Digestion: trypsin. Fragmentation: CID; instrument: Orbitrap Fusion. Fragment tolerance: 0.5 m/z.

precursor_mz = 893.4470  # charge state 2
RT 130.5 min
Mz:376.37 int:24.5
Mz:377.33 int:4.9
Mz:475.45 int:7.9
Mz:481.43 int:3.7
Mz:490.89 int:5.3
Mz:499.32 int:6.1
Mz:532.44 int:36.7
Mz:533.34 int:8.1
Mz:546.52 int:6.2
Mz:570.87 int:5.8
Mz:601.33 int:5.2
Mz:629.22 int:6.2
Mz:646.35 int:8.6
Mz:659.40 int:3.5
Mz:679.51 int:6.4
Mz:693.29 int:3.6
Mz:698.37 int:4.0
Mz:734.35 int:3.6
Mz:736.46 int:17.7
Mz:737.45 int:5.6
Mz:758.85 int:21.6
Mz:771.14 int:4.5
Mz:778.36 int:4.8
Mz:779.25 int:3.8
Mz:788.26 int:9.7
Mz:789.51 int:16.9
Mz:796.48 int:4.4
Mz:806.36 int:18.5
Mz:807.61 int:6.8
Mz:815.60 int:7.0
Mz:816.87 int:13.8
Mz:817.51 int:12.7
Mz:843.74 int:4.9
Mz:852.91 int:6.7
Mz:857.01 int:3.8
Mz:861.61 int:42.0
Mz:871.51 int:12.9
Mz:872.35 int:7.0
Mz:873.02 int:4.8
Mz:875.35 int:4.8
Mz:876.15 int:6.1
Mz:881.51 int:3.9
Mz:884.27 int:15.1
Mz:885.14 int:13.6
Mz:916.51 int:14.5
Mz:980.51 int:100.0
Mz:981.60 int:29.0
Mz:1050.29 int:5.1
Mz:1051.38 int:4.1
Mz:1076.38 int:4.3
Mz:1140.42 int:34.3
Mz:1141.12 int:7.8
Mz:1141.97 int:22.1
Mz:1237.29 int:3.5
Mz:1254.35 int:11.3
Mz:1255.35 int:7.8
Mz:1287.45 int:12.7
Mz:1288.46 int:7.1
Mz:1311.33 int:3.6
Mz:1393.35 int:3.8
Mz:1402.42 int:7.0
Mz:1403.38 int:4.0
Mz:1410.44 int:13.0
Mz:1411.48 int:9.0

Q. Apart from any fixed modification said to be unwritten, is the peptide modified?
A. Yes, it bears carbamidomethylation on C7, oxidation on M9 and a TMT 6/10/11-plex tag on K14.

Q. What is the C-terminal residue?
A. Lysine [K].

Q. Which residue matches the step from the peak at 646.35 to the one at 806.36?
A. Observed 160.01, residue mass 160.03, matched to cysteine (C) with carbamidomethylation.

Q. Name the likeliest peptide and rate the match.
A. VGINDFC[Carbamidomethyl]PM[Oxidation]GFGVK[TMT6plex]
P(correct): 95%
Other contenders: none in contention

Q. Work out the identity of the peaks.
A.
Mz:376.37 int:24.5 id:y(1)
Mz:377.33 int:4.9 id:y(1) 13C
Mz:475.45 int:7.9 id:y(2)
Mz:481.43 int:3.7 id:b(5)-H2O
Mz:490.89 int:5.3 id:y(7)^2
Mz:499.32 int:6.1 id:b(5)
Mz:532.44 int:36.7 id:y(3)
Mz:533.34 int:8.1 id:y(3) 13C
Mz:546.52 int:6.2 id:unknown
Mz:570.87 int:5.8 id:y(8)^2
Mz:601.33 int:5.2 id:unknown
Mz:629.22 int:6.2 id:b(6)-NH3
Mz:646.35 int:8.6 id:b(6)
Mz:659.40 int:3.5 id:unknown
Mz:679.51 int:6.4 id:y(4)
Mz:693.29 int:3.6 id:unknown
Mz:698.37 int:4.0 id:unknown
Mz:734.35 int:3.6 id:unknown
Mz:736.46 int:17.7 id:y(5)
Mz:737.45 int:5.6 id:y(5) 13C
Mz:758.85 int:21.6 id:y(11)^2
Mz:771.14 int:4.5 id:unknown
Mz:778.36 int:4.8 id:a(7)
Mz:779.25 int:3.8 id:unknown
Mz:788.26 int:9.7 id:b(7)-H2O
Mz:789.51 int:16.9 id:b(7)-NH3
Mz:796.48 int:4.4 id:unknown
Mz:806.36 int:18.5 id:b(7)
Mz:807.61 int:6.8 id:unknown
Mz:815.60 int:7.0 id:y(12)^2
Mz:816.87 int:13.8 id:unknown
Mz:817.51 int:12.7 id:unknown
Mz:843.74 int:4.9 id:unknown
Mz:852.91 int:6.7 id:unknown
Mz:857.01 int:3.8 id:unknown
Mz:861.61 int:42.0 id:unknown
Mz:871.51 int:12.9 id:unknown
Mz:872.35 int:7.0 id:unknown
Mz:873.02 int:4.8 id:unknown
Mz:875.35 int:4.8 id:unknown
Mz:876.15 int:6.1 id:unknown
Mz:881.51 int:3.9 id:unknown
Mz:884.27 int:15.1 id:precursor-H2O^2
Mz:885.14 int:13.6 id:unknown
Mz:916.51 int:14.5 id:unknown
Mz:980.51 int:100.0 id:y(7)
Mz:981.60 int:29.0 id:y(7) 13C
Mz:1050.29 int:5.1 id:b(9)
Mz:1051.38 int:4.1 id:b(9) 13C
Mz:1076.38 int:4.3 id:unknown
Mz:1140.42 int:34.3 id:y(8)
Mz:1141.12 int:7.8 id:unknown
Mz:1141.97 int:22.1 id:unknown
Mz:1237.29 int:3.5 id:unknown
Mz:1254.35 int:11.3 id:b(11)
Mz:1255.35 int:7.8 id:b(11) 13C
Mz:1287.45 int:12.7 id:y(9)
Mz:1288.46 int:7.1 id:y(9) 13C
Mz:1311.33 int:3.6 id:unknown
Mz:1393.35 int:3.8 id:unknown
Mz:1402.42 int:7.0 id:unknown
Mz:1403.38 int:4.0 id:unknown
Mz:1410.44 int:13.0 id:b(13)
Mz:1411.48 int:9.0 id:b(13) 13C

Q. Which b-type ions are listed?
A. b5, b6, b7, b9, b11 and b13.

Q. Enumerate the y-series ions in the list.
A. y1, y2, y3, y4, y5, y7, y8, y9, y11 and y12.